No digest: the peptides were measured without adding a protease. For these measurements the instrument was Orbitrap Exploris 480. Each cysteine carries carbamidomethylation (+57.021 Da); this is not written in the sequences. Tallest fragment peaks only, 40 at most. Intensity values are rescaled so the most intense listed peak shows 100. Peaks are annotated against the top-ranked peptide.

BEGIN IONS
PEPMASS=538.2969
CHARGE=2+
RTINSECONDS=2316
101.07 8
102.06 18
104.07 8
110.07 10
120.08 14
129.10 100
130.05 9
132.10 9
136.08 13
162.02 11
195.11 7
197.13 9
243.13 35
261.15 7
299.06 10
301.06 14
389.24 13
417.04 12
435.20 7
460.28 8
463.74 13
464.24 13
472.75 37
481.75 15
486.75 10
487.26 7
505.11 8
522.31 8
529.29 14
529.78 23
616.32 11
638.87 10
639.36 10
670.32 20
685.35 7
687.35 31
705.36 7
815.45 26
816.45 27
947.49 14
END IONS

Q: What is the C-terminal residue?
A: The residue is leucine or isoleucine (L/I).

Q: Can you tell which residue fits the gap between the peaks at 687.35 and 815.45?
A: The residue mass of lysine (K) is 128.09, which matches the gap of 128.10.

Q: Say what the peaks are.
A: 132.10 y1, 261.15 y2, 389.24 y3, 460.28 y4, 816.45 y7, 947.49 y8, 616.32 b5, 687.35 b6, 815.45 b7, 472.75 b8^2, 243.13 y2-H2O, 670.32 b6-NH3, 463.74 b8-H2O^2, 464.24 b8-NH3^2, 529.29 parent-H2O^2, 529.78 parent-NH3^2, 101.07 imm Q, 102.06 imm E

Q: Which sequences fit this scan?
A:
1) KMDQLAKEL [0.99]